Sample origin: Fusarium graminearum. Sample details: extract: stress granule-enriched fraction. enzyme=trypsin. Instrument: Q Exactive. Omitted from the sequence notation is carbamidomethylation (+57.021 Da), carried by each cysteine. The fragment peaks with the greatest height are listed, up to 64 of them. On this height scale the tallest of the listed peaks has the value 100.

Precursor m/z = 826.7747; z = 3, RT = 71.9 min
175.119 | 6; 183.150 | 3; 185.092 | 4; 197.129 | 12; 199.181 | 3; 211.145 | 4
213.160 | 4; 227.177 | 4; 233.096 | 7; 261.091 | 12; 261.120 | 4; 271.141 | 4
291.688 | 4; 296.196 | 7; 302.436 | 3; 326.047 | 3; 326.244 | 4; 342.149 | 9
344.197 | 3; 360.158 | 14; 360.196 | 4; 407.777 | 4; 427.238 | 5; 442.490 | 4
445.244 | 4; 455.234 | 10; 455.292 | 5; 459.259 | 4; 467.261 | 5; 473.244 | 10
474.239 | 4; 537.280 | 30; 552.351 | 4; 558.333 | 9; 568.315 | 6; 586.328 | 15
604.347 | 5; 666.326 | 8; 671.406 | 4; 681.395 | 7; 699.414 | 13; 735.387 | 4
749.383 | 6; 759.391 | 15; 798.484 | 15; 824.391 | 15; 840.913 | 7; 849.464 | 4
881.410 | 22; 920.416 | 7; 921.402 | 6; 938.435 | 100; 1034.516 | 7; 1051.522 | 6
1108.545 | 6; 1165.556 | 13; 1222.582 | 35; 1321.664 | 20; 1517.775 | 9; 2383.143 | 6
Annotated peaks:
175.119	y1
197.129	int(PV)
199.181	int(LL-CO)
213.160	int(VL)
227.177	int(LL)
233.096	a2
261.091	b2
271.141	int(VGGG)
296.196	int(PVV)
326.244	int(VLL)
342.149	b3-H2O
360.158	b3
455.234	b4-H2O
459.259	int(VYPV)
467.261	int(PVVGGG)
473.244	b4
537.280	y5
558.333	a5
568.315	b5-H2O
586.328	b5
666.326	y6
681.395	b6-H2O
699.414	b6
759.391	y17++
798.484	b7
824.391	y8
840.913	y18++
881.410	y9
920.416	y10-H2O
921.402	y10-NH3
938.435	y10
1051.522	y11
1108.545	y12
1165.556	y13
1222.582	y14
1321.664	y15
1517.775	y17
Peptide call: EMVLLLVYPVVGGGIGGGTEGGFTR (prob. 99%)
Calculated mass: 2477.2988 Da
Intensity explained: 83%
Protein's organism: Gibberella zeae
Observed mass: 2477.302 Da
Residues whose order the peaks leave open: E1-M2, P9-V10, G18-T19, G21-T24